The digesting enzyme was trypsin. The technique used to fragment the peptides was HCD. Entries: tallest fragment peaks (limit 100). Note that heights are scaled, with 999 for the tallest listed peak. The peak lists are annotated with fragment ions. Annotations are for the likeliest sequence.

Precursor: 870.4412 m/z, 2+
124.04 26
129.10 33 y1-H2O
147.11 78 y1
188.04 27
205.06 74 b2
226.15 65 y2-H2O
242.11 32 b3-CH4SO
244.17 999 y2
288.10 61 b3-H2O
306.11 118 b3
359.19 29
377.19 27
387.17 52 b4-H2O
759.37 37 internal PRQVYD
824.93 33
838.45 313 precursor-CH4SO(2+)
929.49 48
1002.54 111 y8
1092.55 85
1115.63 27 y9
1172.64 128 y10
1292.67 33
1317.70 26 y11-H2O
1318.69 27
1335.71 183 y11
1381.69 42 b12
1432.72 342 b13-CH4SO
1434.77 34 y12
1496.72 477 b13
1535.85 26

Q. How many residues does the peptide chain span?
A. Peptide length = 15 residues.

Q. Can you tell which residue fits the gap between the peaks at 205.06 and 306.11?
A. It works out to 101.05, which fits threonine (T) (residue mass 101.05).

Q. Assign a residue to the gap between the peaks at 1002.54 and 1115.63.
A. With a residue mass of 113.08, leucine or isoleucine (L/I) matches the gap of 113.09.

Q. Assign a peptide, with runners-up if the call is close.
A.
#1 GM[Oxidation]TVYGLPRQVYDPK (prob. 0.99)

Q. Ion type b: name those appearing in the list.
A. b2, b3, b12 and b13.

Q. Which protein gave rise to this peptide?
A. Calponin-1 (CNN1, P51911), residues 257 to 271.

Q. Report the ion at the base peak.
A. mz=244.17; ion=y2; description=the last 2 residues (PK), charge 1+